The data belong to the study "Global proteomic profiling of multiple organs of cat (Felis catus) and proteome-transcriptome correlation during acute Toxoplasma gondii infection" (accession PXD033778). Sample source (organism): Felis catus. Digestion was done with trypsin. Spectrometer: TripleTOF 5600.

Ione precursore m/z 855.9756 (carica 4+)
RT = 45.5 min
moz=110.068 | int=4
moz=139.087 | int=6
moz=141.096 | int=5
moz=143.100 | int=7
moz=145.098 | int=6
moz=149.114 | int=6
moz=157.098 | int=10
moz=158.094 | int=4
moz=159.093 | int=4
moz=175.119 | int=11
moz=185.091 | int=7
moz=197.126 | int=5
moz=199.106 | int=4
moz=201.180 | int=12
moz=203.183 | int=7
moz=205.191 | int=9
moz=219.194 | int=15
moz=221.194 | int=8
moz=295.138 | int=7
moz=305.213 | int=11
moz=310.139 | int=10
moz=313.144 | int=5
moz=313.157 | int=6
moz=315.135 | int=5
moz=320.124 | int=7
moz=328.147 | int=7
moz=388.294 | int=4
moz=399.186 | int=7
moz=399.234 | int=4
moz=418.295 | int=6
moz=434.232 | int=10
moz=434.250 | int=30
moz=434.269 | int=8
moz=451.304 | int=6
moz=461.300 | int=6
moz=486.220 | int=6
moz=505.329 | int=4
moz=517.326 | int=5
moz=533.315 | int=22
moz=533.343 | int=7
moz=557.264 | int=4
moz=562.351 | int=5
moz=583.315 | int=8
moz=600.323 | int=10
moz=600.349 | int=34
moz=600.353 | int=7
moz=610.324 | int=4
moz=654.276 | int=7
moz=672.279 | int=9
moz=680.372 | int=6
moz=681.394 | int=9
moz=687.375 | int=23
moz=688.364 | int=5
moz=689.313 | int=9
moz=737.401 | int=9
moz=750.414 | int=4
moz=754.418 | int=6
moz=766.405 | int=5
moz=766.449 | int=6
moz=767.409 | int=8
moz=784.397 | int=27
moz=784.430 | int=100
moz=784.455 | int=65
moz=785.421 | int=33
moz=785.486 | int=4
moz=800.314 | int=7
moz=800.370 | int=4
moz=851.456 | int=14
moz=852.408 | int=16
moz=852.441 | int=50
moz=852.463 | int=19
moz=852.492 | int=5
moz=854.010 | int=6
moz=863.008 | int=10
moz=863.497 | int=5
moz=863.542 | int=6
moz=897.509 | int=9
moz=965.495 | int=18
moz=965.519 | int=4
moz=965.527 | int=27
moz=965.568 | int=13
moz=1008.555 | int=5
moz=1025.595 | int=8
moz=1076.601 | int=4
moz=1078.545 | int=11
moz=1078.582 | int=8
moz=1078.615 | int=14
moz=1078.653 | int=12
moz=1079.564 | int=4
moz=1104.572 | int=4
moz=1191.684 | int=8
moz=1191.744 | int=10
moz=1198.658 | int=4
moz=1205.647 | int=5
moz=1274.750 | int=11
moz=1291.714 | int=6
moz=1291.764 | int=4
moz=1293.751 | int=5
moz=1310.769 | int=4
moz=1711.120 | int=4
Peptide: (+304.21)-EVFGDLLLTK(+304.21)PTEASADQLPSPSQLR
Confidence: 99%
Other candidates: nothing close
Theoretical neutral mass: 3419.8762 Da | Precursor mass error: -0.8 ppm
Ions assigned: 158.09 [y1-NH3], 175.12 [y1], 305.21 [intact tag], 310.14 [internal-PTE-H2O], 320.12 [internal-FGD], 328.15 [internal-PTE], 399.19 [internal-PTEA], 399.23 [y3-NH3], 434.25 [b1], 486.22 [internal-PTEAS], 505.33 [a2], 533.32 [b2], 583.32 [y5-NH3], 600.35 [y5], 687.38 [y6], 737.40 [b4], 766.41 [y7-H2O], 767.41 [y7-NH3], 784.43 [y7], 852.44 [b5], 854.01 [b10-H2O++], 863.01 [b10++], 897.51 [y8], 965.53 [b6], 1008.56 [y9-NH3], 1078.62 [b7], 1191.68 [b8], 1198.66 [b17++], 1274.75 [b9-H2O]